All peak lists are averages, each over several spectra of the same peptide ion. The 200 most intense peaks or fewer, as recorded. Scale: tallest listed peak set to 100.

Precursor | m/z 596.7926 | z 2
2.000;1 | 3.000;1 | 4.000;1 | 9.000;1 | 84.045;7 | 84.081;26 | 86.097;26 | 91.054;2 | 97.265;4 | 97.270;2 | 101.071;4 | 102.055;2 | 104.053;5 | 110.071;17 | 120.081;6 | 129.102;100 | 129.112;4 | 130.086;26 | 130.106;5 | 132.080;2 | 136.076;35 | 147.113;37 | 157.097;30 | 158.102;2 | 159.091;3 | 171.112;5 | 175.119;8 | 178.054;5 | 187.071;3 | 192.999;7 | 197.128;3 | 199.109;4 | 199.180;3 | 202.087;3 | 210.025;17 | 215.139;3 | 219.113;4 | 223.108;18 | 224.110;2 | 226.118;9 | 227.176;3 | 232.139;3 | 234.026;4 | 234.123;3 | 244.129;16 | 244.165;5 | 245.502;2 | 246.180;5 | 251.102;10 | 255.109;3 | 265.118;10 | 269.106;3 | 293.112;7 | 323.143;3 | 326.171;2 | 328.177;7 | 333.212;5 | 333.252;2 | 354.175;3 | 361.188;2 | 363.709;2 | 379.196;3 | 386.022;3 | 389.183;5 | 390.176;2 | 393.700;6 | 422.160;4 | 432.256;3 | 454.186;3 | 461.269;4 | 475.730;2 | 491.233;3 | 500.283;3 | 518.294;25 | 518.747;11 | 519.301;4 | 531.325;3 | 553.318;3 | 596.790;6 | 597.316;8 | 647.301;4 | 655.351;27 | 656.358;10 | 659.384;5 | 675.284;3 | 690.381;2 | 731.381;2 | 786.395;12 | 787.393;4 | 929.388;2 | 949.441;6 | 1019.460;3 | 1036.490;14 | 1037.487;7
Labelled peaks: 84.05 = Imm-Q-NH3, 84.08 = Imm-K-NH3, 101.07 = Imm-Q, 104.05 = Imm-M, 110.07 = Imm-H, 129.10 = a2, 130.09 = y1-NH3, 130.11 = a2 iso1, 136.08 = Imm-Y, 147.11 = y1, 157.10 = b2, 158.10 = b2 iso1, 223.11 = int SY-CO, 224.11 = int SY-CO iso1, 226.12 = b3-H2O, 244.13 = b3, 246.18 = y2, 251.10 = int SY, 269.11 = int MH, 323.14 = int HGQ, 328.18 = y6++, 333.21 = y3, 389.18 = b4-H2O, 393.70 = y7++, 454.19 = int MHGQ, 461.27 = y4, 500.28 = y5-H2O, 518.29 = y5, 518.75 = y9++, 519.30 = y5 iso1, 596.79 = precursor++, 647.30 = a6, 655.35 = y6, 656.36 = y6 iso1, 675.28 = b6, 786.40 = y7, 787.39 = y7 iso1, 929.39 = b9-H2O, 949.44 = y8, 1019.46 = y9-NH3, 1036.49 = y9, 1037.49 = y9 iso1
Top hit: GVSYMHGQSVK
Probability: 99%
Mods: none
Formula: C51H81N15O16S
Protein match: Long-chain fatty acid transport protein (fadL, P10384)
Location: 411-421

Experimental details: Source species: Escherichia coli. Method used for fragmentation: HCD.